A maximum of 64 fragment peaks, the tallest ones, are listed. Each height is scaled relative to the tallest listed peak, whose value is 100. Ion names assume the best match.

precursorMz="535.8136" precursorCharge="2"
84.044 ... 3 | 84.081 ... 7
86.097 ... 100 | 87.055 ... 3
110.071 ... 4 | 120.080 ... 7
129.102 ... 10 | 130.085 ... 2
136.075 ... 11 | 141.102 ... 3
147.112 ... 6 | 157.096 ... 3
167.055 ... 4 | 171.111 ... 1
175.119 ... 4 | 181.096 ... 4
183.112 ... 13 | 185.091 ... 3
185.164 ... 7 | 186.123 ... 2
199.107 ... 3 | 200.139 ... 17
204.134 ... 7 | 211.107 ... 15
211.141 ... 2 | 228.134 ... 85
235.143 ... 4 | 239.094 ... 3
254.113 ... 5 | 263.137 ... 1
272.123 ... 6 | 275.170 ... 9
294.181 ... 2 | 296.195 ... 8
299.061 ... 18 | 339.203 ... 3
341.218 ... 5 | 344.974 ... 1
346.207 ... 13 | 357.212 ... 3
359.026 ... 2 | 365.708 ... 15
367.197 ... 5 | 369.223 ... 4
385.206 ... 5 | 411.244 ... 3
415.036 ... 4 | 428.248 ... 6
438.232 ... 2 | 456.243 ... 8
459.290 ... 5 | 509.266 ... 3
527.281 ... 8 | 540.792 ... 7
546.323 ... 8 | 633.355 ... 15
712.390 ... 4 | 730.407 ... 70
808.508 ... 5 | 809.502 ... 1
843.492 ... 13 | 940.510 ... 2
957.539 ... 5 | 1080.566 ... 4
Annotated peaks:
ion	m/z
y1 +K	147.112
y2 +G	204.134
y3 +A	275.170
y4 +A	346.207
y5 +L	459.290
y6 +S	546.323
y7 +S	633.355
y8 +P	730.407
y8^2+	365.708
y9 +L	843.492
y10 +N	957.539
b2 +IN	228.134
b3 +L	341.218
y1-18	129.102
y1-17	130.085
y2-18	186.123
y10-17	940.510
b2-17	211.107
a2	200.139
internal PS-28	157.096
internal PS	185.091
internal PSS-18	254.113
internal PSS	272.123
internal LPSS	385.206
internal PSSLA	456.243
internal PSSLAA	527.281
imm(K-17)	84.081
imm(L/I)	86.097
imm(N)	87.055
Top candidate: INLPSSLAAGK
Confidence: 0.99
Elemental formula: C47H83N13O15; Matched intensity: 74%; Residues whose order the peaks leave open: none

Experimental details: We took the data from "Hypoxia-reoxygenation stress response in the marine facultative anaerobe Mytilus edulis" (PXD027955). The sample was sourced from Mytilus edulis. The study tests how isolated mitochondria of the blue mussel respond to acute hypoxia-reoxygenation stress (10 min anoxia then 15 min reoxygenation) compared with normoxic controls. Enriched mitochondrial phosphoproteins were analysed by label-free LC-MS/MS in five biological replicates per condition. Sample conditions: material: digestive gland mitochondria; extract: phosphoprotein enrichment; treatment: normoxic control. Digest: trypsin. Mass spectrometer used: Q Exactive.